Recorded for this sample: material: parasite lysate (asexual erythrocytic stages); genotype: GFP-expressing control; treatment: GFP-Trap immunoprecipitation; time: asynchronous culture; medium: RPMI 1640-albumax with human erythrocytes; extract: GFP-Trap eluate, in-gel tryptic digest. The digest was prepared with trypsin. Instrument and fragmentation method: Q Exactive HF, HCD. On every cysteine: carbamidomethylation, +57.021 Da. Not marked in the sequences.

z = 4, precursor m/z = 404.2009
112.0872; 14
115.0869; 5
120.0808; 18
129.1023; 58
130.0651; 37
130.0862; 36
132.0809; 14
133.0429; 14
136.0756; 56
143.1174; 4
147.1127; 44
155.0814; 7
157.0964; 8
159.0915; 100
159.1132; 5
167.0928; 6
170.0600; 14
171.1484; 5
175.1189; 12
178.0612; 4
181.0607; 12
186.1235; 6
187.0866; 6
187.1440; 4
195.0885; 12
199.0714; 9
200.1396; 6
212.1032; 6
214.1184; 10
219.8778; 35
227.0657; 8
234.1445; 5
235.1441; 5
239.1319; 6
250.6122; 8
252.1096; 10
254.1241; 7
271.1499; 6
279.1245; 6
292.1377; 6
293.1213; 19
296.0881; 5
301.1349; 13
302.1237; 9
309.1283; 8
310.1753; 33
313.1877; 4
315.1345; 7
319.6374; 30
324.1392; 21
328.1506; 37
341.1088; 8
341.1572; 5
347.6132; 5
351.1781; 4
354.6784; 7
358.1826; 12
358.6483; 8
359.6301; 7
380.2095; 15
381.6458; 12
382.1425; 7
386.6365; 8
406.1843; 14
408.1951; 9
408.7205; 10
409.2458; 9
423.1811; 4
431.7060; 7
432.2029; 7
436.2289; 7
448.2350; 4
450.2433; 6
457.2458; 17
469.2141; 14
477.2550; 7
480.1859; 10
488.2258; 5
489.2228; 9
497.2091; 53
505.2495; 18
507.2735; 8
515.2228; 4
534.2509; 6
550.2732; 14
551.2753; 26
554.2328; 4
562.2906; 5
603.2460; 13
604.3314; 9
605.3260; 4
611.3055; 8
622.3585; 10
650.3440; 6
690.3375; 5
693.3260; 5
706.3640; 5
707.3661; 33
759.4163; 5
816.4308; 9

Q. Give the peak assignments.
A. y1 +K = 147.11, y2 +Y = 310.18, y3 +V = 409.25, y5 +NV = 622.36, y6 +H = 759.42, y6^2 = 380.21, y7 +G = 816.43, y7^2 = 408.72, y8^2 +P = 457.25, b4 = 515.22, y1-H2O = 129.10, y1-NH3 = 130.09, y5-NH3 = 605.33, b2-H2O = 227.07, b3-H2O = 341.11, b4-H2O = 497.21, internal PGH = 292.14, internal GHN = 309.13, internal NVV = 313.19, internal WPG = 341.16, internal HNV = 351.18, internal PGHN = 406.18, internal GHNV = 408.20, internal HNVV = 450.24, internal PGHNV = 505.25, imm(R-NH3) = 112.09, imm(Y) = 136.08, imm(W) = 159.09

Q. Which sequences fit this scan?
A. EDNRWPGHNVVYK
Estimated probability: 99%

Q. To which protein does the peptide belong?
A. Phosphoglycerate mutase (PF3D7_1120100, Q8IIG6), residues 129 to 141.

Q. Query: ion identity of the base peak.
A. That peak, m/z 159.0915, is imm(W): the immonium ion of tryptophan.

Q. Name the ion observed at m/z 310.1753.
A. Peak at m/z 310.1753, assigned y2: the last 2 residues (YK), charge 1+.